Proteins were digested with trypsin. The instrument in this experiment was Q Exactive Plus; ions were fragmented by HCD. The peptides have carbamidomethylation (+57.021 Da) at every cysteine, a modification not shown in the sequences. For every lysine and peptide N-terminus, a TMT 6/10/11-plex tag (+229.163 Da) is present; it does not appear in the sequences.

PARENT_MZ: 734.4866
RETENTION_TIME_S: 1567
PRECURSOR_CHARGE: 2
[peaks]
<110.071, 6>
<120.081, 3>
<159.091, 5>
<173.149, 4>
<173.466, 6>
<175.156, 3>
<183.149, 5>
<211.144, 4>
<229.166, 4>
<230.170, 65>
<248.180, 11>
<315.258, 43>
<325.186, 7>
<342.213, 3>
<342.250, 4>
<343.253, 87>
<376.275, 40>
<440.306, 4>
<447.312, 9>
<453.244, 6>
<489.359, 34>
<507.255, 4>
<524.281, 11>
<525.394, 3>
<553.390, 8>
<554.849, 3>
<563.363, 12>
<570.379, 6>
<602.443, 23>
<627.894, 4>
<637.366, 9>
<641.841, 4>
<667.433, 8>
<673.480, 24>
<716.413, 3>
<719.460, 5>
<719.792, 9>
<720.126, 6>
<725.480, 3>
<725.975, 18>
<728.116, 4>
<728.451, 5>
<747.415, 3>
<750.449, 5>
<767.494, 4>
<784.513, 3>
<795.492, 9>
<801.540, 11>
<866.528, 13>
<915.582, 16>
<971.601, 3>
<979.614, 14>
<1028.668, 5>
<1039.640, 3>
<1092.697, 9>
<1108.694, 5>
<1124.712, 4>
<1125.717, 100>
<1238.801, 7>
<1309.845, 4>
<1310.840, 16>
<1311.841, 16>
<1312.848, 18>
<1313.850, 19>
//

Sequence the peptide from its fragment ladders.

With a charge of 2+, the precursor at m/z 734.4866 amounts to 1466.959 Da as a neutral molecule.

Stepping through the y ions from the C-terminus, beginning from water plus a proton (19.018):
y1 376.275: +357.257 = K(+229.16)
y2 489.359: +113.084 = L/I
y3 602.443: +113.084 = L/I
y4 673.480: +71.037 = A
y5 801.540: +128.060 = Q
y6 915.582: +114.042 = N
y7 1028.668: +113.086 = L/I
y8 1125.717: +97.049 = P
Last y -> MH+ (whole peptide): 342.25 = L/I with the terminal +229.16

b series, read from the N-terminus, starting from a proton (1.007):
b1 343.253: +342.246 = L/I with the terminal +229.16
b2 440.306: +97.053 = P
b3 553.390: +113.084 = L/I
b4 667.433: +114.043 = N
b5 795.492: +128.059 = Q
b6 866.528: +71.036 = A
b7 979.614: +113.086 = L/I
b8 1092.697: +113.083 = L/I
Taking water and the last b ion from MH+ leaves 357.26 = K(+229.16)

LPLNQAIIK is the matched peptide, and its calculated mass is 1466.959 Da. The ladders do not distinguish L from I.

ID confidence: 99%
Marked peaks: 183.149: PL-28 internal, 211.144: PL internal, 230.170: whole tag, 315.258: a1, 325.186: PLN internal, 343.253: b1, 376.275: y1, 440.306: b2, 453.244: PLNQ internal, 489.359: y2, 524.281: PLNQA internal, 525.394: a3, 553.390: b3, 554.849: y8-17(2+), 563.363: y8(2+), 602.443: y3, 637.366: PLNQAI internal, 667.433: b4, 673.480: y4, 725.480: parent-18(2+), 725.975: parent-17(2+), 767.494: a5, 784.513: y5-17, 795.492: b5, 801.540: y5, 866.528: b6, 915.582: y6, 979.614: b7, 1028.668: y7, 1092.697: b8, 1108.694: y8-17, 1125.717: y8